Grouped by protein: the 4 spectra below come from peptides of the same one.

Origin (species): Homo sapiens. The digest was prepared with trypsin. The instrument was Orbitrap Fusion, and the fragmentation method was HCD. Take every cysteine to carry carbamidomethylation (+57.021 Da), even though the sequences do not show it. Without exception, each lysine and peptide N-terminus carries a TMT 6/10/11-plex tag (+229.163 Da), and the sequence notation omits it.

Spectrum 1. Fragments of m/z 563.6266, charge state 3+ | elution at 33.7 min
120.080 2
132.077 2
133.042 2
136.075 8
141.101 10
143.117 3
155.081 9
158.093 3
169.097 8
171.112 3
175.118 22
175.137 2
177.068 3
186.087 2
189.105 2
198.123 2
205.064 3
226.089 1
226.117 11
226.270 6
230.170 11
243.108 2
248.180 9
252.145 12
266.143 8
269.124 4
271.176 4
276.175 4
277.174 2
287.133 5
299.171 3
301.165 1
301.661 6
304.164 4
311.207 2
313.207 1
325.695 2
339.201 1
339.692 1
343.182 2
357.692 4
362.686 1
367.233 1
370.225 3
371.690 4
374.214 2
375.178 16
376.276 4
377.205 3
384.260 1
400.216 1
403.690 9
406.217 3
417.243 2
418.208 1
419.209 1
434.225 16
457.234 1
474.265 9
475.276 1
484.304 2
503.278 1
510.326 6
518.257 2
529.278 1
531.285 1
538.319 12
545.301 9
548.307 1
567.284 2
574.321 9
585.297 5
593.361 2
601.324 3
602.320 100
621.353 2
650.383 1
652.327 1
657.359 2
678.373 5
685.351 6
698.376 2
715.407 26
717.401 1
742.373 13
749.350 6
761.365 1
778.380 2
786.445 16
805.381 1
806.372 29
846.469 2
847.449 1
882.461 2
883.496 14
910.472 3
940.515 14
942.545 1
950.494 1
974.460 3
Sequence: M[Oxidation]GPAM[Oxidation]GPALGAGIER - confident, 99%
Annotated peaks:
internal-PA-CO	141.101
internal-LG-CO	143.117
internal-GP	155.081
y1-NH3	158.093
internal-PA	169.097
internal-LG	171.112
y1	175.118
internal-M[Oxidation]G-CO	177.068
internal-GAG	186.087
internal-M[Oxidation]G	205.064
internal-GPA	226.117
intact tag	230.170
y2-NH3	287.133
internal-LGAG	299.171
y6++	301.661
y2	304.164
internal-GPAL	339.201
b2-CH4SO	370.225
b1	377.205
y3-NH3	400.216
y3	417.243
b2	434.225
y4-NH3	457.234
y4	474.265
a3	503.278
b4-CH4SO	538.319
y5	545.301
a4	574.321
y6-NH3	585.297
b4	602.320
b5-CH4SO	685.351
y7-NH3	698.376
y7	715.407
b6-CH4SO	742.373
b5	749.350
a6	778.380
y8	786.445
b6	806.372
y9	883.496
y10	940.515
b8	974.460

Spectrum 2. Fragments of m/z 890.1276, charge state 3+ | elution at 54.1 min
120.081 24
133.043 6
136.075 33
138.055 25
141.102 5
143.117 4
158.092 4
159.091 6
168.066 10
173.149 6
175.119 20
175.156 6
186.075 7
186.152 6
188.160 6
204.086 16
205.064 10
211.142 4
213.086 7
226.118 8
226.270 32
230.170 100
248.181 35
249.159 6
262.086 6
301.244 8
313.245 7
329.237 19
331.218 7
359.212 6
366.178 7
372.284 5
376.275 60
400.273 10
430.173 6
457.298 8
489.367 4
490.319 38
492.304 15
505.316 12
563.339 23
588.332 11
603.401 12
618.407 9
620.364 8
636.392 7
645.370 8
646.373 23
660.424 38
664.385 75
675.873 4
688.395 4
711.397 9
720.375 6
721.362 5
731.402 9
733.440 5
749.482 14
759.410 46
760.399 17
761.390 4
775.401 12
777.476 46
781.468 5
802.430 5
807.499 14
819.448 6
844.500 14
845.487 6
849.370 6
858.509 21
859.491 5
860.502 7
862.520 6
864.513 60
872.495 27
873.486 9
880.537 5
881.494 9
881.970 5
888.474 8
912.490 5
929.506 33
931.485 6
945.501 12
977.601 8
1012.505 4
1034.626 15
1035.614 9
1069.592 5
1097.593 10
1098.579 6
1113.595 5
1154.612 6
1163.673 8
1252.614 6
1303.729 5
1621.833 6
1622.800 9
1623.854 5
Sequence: GIGMGNIGPAGM[Oxidation]GM[Oxidation]EGIGFGINK - confident, 99%
Annotated peaks:
Imm-F	120.081
internal-GPA	226.118
intact tag	230.170
internal-GM[Oxidation]G	262.086
a2	372.284
y1	376.275
b2	400.273
internal-PAGM[Oxidation]G	430.173
b3	457.298
y2	490.319
b4	588.332
y3	603.401
b5	645.370
y4	660.424
a6	731.402
b6	759.410
y5	807.499
y6	864.513
b7	872.495
b8-NH3	912.490
b8	929.506
y7	977.601
y18++	1012.505
y8	1034.626
b10	1097.593
b11	1154.612
y9	1163.673

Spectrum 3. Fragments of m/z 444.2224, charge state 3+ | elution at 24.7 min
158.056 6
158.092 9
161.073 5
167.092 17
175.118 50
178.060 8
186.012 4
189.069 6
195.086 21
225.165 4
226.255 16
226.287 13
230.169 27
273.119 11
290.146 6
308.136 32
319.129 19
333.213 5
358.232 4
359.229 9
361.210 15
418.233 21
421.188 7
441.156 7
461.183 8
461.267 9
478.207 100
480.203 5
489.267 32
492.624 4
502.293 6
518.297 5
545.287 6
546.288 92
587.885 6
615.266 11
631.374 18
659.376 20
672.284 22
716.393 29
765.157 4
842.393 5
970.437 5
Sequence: MGAGLGHGMDR - confident, 99%
Annotated peaks:
y1-NH3	158.092
internal-GM-CO	161.073
internal-GH-CO	167.092
y1	175.118
internal-GM	189.069
internal-GH	195.086
intact tag	230.169
y2-NH3	273.119
y2	290.146
y5++	308.136
a1	333.213
b1	361.210
b2	418.233
y3	421.188
internal-HGMD	441.156
y4-NH3	461.183
a3	461.267
y4	478.207
b3	489.267
a4	518.297
b4	546.288
y5	615.266
a5	631.374
b5	659.376
y6	672.284
b6	716.393
y8	842.393

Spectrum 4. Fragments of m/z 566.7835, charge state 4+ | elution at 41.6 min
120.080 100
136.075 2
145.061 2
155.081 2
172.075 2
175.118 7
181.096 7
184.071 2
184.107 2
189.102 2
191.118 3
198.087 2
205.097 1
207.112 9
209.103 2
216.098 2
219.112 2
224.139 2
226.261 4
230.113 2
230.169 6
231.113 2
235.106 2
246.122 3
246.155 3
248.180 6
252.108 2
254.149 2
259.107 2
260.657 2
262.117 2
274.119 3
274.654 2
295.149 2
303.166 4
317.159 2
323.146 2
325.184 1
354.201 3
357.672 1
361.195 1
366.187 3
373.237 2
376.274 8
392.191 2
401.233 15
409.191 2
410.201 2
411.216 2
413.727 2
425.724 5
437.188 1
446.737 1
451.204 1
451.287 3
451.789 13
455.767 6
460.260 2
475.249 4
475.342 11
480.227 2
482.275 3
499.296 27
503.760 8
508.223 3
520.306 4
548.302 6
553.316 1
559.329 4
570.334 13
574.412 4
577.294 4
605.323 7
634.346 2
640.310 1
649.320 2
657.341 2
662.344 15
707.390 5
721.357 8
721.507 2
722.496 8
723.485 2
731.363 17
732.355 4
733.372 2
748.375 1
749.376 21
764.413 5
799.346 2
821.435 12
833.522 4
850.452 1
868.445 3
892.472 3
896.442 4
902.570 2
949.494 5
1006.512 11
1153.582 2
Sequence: GNFGGSFAGSFGGAGGHAPGVAR - confident, 99%
Annotated peaks:
Imm-F	120.080
internal-GS	145.061
internal-PG	155.081
y1	175.118
internal-FA-CO	191.118
internal-AGS-H2O	198.087
internal-FG	205.097
internal-SF-CO	207.112
internal-HA	209.103
internal-AGS	216.098
internal-FA	219.112
intact tag	230.169
internal-SF	235.106
y2	246.155
internal-GGH	252.108
internal-PGV	254.149
internal-NF	262.117
internal-AGGH	323.146
internal-APGV	325.184
y7++	354.201
a2	373.237
b2	401.233
y10++	446.737
y11++	475.249
y5-NH3	482.275
y5	499.296
y12++	503.760
a3	520.306
b3	548.302
y6	570.334
y13++	577.294
b4	605.323
a5	634.346
y15-H2O++	640.310
y15++	649.320
b5	662.344
y7	707.390
b6-H2O	731.363
b6-NH3	732.355
b6	749.376
y8	764.413
y9	821.435
a7	868.445
y10	892.472
b7	896.442
y11	949.494
y12	1006.512
y13	1153.582

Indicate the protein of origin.
Heterogeneous nuclear ribonucleoprotein M (HNRNPM, P52272).

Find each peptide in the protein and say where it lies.
GIGMGNIGPAGMGMEGIGFGINK (323-345), MGAGLGHGMDR (419-429), MGPAMGPALGAGIER (592-606), GNFGGSFAGSFGGAGGHAPGVAR (628-650).

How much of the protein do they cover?
The covered part amounts to 72 of 730 residues (10%).